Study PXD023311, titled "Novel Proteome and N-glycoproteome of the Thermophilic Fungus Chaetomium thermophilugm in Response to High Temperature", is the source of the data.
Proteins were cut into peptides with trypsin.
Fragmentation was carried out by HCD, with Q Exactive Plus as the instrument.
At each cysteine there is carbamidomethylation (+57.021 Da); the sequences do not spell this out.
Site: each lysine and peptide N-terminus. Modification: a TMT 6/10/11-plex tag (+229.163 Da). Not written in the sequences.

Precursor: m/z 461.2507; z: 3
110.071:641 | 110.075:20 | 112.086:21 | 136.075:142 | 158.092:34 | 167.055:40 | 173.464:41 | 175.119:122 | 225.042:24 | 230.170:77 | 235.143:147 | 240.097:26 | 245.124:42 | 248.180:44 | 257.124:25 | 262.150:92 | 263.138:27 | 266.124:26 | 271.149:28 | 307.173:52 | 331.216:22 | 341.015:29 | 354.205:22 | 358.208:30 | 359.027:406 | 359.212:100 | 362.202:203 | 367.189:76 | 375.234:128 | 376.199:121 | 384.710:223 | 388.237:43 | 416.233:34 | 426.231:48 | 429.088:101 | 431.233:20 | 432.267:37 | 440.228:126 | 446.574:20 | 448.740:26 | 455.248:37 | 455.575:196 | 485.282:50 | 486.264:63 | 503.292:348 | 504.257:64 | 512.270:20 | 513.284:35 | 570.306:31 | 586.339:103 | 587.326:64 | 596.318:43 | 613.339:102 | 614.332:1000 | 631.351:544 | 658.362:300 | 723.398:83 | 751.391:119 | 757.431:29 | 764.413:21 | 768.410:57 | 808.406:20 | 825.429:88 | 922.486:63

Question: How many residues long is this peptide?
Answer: The peptide is 10 residues long.

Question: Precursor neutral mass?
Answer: That works out to 1380.730 Da: (m/z − 1.00728) × 3.

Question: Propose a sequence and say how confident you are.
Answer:
* ETPGHQQLSR (prob. 0.99)

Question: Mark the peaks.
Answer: 110.071 H immonium; 112.086 R-NH3 immonium; 158.092 y1-NH3; 175.119 y1; 230.170 tag ion; 245.124 y2-NH3; 257.124 int(QQ); 262.150 y2; 266.124 int(HQ); 307.173 y5-H2O^2+; 331.216 a1; 358.208 y3-NH3; 359.212 b1; 375.234 y3; 376.199 b5^2+; 384.710 y6^2+; 432.267 a2; 440.228 b6^2+; 455.248 prec-H2O^3+; 455.575 prec-NH3^3+; 485.282 y4-H2O; 486.264 y4-NH3; 503.292 y4; 504.257 b7^2+; 512.270 y9^2+; 586.339 a4; 596.318 b4-H2O; 613.339 y5-H2O; 614.332 b4; 631.351 y5; 723.398 a5; 751.391 b5; 768.410 y6; 808.406 y7-NH3; 825.429 y7; 922.486 y8

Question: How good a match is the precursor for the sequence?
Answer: That is an error of -0.7 ppm, since the calculated m/z is 461.2510.

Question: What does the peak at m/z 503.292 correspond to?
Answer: m/z 503.292: y4, the last 4 residues (QLSR), charge 1+.